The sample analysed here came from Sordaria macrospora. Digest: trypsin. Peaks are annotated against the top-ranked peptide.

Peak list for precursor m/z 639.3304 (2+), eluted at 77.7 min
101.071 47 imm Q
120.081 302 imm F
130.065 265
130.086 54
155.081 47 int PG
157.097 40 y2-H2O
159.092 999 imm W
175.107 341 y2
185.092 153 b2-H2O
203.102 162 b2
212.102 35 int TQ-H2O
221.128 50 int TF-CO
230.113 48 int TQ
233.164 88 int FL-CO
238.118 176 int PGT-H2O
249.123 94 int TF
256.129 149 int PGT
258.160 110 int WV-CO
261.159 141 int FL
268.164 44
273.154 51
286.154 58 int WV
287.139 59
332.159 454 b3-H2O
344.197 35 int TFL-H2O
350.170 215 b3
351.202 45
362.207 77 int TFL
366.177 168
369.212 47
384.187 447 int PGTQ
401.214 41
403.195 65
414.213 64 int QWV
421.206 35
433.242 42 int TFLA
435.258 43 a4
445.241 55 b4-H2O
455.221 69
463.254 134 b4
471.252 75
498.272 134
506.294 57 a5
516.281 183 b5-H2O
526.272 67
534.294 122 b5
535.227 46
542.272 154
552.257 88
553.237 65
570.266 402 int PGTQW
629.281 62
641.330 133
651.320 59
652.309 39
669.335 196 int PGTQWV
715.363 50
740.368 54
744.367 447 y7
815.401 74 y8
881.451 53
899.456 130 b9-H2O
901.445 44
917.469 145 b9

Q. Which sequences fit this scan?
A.
  TTFLAPGTQWVG: 99%

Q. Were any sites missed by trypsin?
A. Missed sites: 0.

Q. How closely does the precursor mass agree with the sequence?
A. The calculated m/z is 639.3299, so the error is +0.8 ppm.

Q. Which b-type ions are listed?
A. b2, b3, b4, b5 and b9.